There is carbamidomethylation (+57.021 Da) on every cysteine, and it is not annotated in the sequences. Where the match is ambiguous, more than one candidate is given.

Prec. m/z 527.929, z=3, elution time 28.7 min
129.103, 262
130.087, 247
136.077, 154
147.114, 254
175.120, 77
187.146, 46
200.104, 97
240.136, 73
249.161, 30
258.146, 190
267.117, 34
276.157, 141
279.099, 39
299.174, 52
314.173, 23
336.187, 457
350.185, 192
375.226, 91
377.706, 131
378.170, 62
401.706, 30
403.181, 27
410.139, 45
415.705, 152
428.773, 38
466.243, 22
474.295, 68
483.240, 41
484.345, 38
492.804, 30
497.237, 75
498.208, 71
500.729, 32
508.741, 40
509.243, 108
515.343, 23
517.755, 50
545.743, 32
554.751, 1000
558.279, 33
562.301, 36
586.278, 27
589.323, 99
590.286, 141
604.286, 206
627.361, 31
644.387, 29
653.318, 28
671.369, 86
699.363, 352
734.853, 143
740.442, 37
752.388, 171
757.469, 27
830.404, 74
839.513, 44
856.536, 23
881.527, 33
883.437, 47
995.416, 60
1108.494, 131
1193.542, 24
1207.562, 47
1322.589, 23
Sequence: IYREHMYDVVEK - 99%
Monoisotopic mass: 1580.7657 Da
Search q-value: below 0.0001
From protein: Sin3 histone deacetylase corepressor complex component SDS3 isoform X1 (LOC113508796, A0A7E5X3A2)
Protein positions: 125-136
Precursor neutral mass: 1580.765 Da
Order taken from the database: R3-E4
Ion assignments: 129.103: y1-H2O; 130.087: y1-NH3; 136.077: imm. Y; 147.114: y1; 249.161: a2; 258.146: y2-H2O; 276.157: y2; 279.099: YD internal; 314.173: DVV internal; 350.185: b5^2; 375.226: y3; 378.170: YDV internal; 410.139: MYD internal; 415.705: b6^2; 474.295: y4; 497.237: b7^2; 545.743: b8-H2O^2; 554.751: b8^2; 562.301: b4; 586.278: YREH internal; 589.323: y5; 604.286: b9^2; 653.318: y10^2; 671.369: a5; 699.363: b5; 734.853: y11^2; 752.388: y6; 830.404: b6; 883.437: y7; 1108.494: b8; 1207.562: b9

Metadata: Taxonomy: Trichoplusia ni. Sample conditions: strain: High Five cells; material: purified recombinant human UBR4/KCMF1/CALM1 complex with copurified insect proteins; extract: HisTrap affinity and size-exclusion purification. Proteins were cut into peptides with trypsin. Precursors were fragmented using HCD; instrument: Orbitrap Exploris 480.